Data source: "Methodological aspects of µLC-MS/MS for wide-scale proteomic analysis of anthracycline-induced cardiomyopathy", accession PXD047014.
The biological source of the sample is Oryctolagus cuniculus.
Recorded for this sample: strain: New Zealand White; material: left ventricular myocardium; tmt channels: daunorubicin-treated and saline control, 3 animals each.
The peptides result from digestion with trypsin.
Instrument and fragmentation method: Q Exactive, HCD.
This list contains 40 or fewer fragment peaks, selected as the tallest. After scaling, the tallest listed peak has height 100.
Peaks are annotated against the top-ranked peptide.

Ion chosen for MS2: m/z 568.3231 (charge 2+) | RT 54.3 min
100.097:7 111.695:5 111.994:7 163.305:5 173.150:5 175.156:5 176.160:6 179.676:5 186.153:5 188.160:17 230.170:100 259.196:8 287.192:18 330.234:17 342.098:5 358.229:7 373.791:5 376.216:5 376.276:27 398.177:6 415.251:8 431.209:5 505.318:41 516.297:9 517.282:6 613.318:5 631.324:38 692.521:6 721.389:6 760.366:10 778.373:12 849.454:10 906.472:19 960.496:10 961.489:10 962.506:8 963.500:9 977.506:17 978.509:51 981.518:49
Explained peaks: intact tag 230.170, a1 259.196, b1 287.192, a2 330.234, b2 358.229, y1 376.276, b3 415.251, y2 505.318, b4 516.297, b5-H2O 613.318, b5 631.324, y4 721.389, b6 760.366, y6 849.454
Peptide candidates:
1. (tmt)-GAGTDEK(tmt) 0.99
Mods: a TMT 6/10/11-plex tag on the N-terminus and a TMT 6/10/11-plex tag on K7
Precursor error: +2.6 ppm
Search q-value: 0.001
Order not fixed by the main ion series: none